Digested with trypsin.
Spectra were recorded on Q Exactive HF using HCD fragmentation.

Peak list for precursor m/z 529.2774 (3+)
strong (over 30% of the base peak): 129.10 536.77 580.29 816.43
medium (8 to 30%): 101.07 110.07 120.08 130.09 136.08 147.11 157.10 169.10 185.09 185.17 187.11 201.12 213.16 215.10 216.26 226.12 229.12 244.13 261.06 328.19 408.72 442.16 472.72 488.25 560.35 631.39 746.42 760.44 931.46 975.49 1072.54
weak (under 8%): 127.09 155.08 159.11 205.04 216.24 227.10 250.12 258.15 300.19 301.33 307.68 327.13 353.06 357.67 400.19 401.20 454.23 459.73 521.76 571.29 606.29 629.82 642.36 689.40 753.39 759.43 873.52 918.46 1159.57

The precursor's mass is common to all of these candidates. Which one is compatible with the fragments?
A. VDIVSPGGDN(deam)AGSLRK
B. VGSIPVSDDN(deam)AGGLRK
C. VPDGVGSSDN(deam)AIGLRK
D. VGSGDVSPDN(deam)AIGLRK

Choose A, VDIVSPGGDN(deam)AGSLRK. The b and y ions that match come to 14 for A, 3 for B, 1 for C and 3 for D.

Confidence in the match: 0.99
Interpreted peaks: {"127.09": "int PG-CO", "129.10": "y1-H2O", "130.09": "y1-NH3", "147.11": "y1", "155.08": "int PG", "157.10": "int SP-CO", "185.09": "int SP", "185.17": "int IV-CO", "187.11": "a2", "201.12": "int SL", "213.16": "int IV", "215.10": "b2", "229.12": "int DI", "258.15": "int GSL", "300.19": "a3", "327.13": "int PGGD", "328.19": "b3", "442.16": "int PGGDN(deam)", "488.25": "y10 2+", "536.77": "y11 2+", "560.35": "y5", "571.29": "y12-H2O 2+", "580.29": "y12 2+", "629.82": "y13 2+", "631.39": "y6", "746.42": "y7", "918.46": "y9", "975.49": "y10", "1072.54": "y11", "1159.57": "y12"}